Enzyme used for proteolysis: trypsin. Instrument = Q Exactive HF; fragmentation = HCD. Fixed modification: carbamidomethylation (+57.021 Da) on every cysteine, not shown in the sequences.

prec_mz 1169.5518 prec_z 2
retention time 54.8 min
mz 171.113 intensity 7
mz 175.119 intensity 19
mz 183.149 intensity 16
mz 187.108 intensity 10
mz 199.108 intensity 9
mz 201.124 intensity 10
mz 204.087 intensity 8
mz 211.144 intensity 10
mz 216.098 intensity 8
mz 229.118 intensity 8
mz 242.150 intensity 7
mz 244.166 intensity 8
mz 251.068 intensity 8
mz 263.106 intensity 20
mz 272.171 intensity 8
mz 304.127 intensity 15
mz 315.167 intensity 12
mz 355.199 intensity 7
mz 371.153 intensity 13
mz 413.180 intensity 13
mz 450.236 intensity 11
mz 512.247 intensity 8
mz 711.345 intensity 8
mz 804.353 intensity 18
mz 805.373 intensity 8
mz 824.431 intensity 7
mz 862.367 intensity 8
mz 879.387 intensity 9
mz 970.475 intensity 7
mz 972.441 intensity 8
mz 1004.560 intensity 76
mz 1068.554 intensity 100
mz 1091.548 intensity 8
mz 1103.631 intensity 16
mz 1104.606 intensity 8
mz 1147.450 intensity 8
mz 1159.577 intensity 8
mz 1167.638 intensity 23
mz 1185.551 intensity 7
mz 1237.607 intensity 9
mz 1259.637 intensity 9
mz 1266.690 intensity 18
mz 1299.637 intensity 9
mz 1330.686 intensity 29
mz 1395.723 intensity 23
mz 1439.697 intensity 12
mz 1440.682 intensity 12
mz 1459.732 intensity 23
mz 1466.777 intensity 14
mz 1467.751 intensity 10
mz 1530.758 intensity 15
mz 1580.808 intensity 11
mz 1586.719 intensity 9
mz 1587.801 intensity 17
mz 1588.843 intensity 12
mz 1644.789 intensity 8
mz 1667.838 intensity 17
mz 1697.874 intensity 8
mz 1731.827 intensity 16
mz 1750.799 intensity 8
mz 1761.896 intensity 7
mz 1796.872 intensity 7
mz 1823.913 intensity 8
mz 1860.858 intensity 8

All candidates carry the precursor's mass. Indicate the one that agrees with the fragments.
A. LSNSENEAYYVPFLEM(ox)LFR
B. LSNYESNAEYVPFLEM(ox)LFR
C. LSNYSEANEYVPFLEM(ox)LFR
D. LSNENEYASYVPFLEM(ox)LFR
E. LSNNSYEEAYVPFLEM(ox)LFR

B. Matched ions (b and y): 8 for A, 14 for B, 12 for C, 8 for D and 9 for E.

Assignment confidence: 0.99
Peak labels: 175.119 is y1; 201.124 is b2; 315.167 is b3; 711.345 is y5; 824.431 is y6; 862.367 is b8-NH3; 879.387 is b8; 1004.560 is y8-CH4SO; 1068.554 is y8; 1103.631 is y9-CH4SO; 1167.638 is y9; 1266.690 is y10-CH4SO; 1330.686 is y10; 1395.723 is y11-CH4SO; 1459.732 is y11; 1530.758 is y12; 1580.808 is y13-CH4SO; 1644.789 is y13; 1667.838 is y14-CH4SO; 1731.827 is y14; 1860.858 is y15